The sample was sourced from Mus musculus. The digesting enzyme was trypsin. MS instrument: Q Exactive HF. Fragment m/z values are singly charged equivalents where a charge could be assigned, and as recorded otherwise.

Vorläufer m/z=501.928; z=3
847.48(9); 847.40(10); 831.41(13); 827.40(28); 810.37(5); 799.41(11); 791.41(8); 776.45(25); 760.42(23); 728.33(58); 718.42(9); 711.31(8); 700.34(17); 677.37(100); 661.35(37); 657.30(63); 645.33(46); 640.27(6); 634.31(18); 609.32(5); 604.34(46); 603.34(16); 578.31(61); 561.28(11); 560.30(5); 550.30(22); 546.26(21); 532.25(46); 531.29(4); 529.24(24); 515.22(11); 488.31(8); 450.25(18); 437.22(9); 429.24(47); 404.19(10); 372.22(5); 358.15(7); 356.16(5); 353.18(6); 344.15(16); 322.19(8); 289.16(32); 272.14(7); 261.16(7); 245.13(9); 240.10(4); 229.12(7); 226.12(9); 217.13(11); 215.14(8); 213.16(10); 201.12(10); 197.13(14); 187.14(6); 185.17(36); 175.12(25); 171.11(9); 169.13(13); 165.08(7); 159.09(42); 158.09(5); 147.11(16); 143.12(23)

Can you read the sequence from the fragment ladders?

A neutral mass of 1502.762 Da follows from the precursor at m/z 501.928 with charge 3+.

The y ions, taken from the C-terminus, build up from water plus a proton (19.018):
y1 175.12: +156.10 = R
y2 322.19: +147.07 = F
y3 450.25: +128.06 = Q
y4 578.31: +128.06 = Q
y5 677.37: +99.06 = V
y6 776.45: +99.08 = V
y7 847.48: +71.03 = A
From the end of the y ladder to the whole peptide (MH+): 656.29 = an open gap

b-ion ladder, read starting at the N-terminus, from a single proton (1.007):
b2 272.14: +271.13 = a gap consistent with D + R
b4 529.24: +257.10 = a gap consistent with A + W, or E + Q
b5 657.30: +128.06 = Q
b6 728.33: +71.03 = A
b7 827.40: +99.07 = V

Combined: [271.13][257.10]QAVVQQFR. These steps give only the mass of each gap.

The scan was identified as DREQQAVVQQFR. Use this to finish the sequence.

271.13 Da is DR, whose residues add up to 271.128.
257.10 Da is EQ, whose residues add up to 257.101.
Calculated mass 1502.759 Da; observed 1502.762 Da.

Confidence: 99%
What each peak is:
y1-NH3	158.09
y1	175.12
b2	272.14
y2	322.19
b6-NH3++	356.16
y3	450.25
b4	529.24
y4-H2O	560.30
y4-NH3	561.28
y4	578.31
b5-NH3	640.27
b5	657.30
y5	677.37
a6	700.34
b6-NH3	711.31
b6	728.33
y6	776.45
a7	799.41
b7-NH3	810.37
b7	827.40
y7	847.48